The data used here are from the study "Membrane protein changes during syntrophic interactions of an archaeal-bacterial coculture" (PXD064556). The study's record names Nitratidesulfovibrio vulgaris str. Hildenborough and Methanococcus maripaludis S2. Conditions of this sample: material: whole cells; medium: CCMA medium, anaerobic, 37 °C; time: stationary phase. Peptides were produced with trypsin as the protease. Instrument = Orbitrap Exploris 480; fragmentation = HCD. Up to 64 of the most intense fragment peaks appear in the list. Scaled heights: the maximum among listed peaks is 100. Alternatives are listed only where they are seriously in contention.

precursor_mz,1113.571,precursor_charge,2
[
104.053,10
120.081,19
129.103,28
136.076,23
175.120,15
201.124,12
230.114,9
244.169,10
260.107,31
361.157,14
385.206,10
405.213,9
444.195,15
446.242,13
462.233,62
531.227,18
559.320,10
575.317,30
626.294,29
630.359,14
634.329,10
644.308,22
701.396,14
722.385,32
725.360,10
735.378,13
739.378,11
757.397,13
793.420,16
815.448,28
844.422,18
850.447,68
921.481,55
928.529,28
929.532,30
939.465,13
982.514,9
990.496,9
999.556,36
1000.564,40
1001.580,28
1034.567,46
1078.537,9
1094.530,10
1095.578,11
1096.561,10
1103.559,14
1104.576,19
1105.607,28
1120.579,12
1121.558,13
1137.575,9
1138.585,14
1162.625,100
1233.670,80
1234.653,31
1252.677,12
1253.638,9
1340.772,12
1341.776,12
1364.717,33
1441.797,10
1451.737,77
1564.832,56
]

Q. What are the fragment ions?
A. y5 405.213, y6 +G 462.233, y7 +L 575.317, y8 +F 722.385, y9 +A 793.420, y10 +G 850.447, y11 +A 921.481, y12 +L 1034.567, y13 +A 1105.607, y14 +G 1162.625, y15 +A 1233.670, y16 +M 1364.717, y17 +S 1451.737, y18 +L 1564.832, b2 +MQ 260.107, b3 +T 361.157, y1-H2O 129.103, b4-H2O 444.195, b5-H2O 531.227, b6-H2O 644.308, b7-H2O 757.397, b8-H2O 844.422, p-H2O++ 1104.576, int. SI 201.124, int. QT 230.114, M immonium 104.053, F immonium 120.081

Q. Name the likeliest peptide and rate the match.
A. MQTTSILSMAGALAGAFLGGGSGK, almost certain, 99%

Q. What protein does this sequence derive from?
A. TPR domain protein (DVU_1578, Q72BQ6, Nitratidesulfovibrio vulgaris), residues 157 to 180.

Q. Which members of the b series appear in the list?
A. b2 and b3.

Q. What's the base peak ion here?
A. The peak at m/z 1162.625 is y14: the last 14 residues (GALAGAFLGGGSGK), charge 1+.